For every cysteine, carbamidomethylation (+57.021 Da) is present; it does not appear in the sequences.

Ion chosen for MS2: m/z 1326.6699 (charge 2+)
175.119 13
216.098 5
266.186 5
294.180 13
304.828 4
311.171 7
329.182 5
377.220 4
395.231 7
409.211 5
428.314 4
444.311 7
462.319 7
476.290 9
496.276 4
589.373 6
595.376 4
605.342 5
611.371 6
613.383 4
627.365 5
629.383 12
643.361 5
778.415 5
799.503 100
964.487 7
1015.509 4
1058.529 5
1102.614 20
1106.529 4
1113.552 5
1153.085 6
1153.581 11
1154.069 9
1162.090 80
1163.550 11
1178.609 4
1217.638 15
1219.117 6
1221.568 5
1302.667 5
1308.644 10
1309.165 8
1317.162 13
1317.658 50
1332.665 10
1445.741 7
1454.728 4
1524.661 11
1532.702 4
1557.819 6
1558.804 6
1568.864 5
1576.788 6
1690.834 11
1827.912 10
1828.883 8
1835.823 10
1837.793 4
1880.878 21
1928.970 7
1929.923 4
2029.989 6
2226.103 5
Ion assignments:
y1	175.119
y4	476.290
y5	589.373
y7	799.503
y10	1102.614
y11	1217.638
y12	1332.665
y13	1445.741
y14	1576.788
y15	1690.834
y16	1827.912
y17	1928.970
y18	2029.989
y18++	1015.509
y20	2226.103
y20++	1113.552
y21++	1162.090
b2	216.098
b3	329.182
y14-H2O	1558.804
y21-H2O++	1153.085
y21-NH3++	1153.581
b3-H2O	311.171
b4-NH3	409.211
b10-NH3	1058.529
b12-NH3	1302.667
b14-NH3	1532.702
b17-NH3	1835.823
prec-H2O++	1317.162
prec-NH3++	1317.658
internal PPV	294.180
internal SLPP	395.231
internal PPVTT	496.276
Leading candidate: QSLPPVTTHNMIDDSTDPILSTIR selected as M+1
Confidence: strong, 90%
Calculated monoisotopic mass: 2650.3272 Da; Organism: Homo sapiens; Measured neutral mass: 2651.325 Da (M+1 peak); Order not fixed by the main ion series: Q1-S2, P5-V6, S15-D17, P18-I19, S21-I23

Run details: The sample analysed here came from Homo sapiens. Sample conditions: material: liver tissue; method: LC-MS/MS, Q Exactive HF. The peptides come from proteins digested with trypsin. Peptides were fragmented with HCD.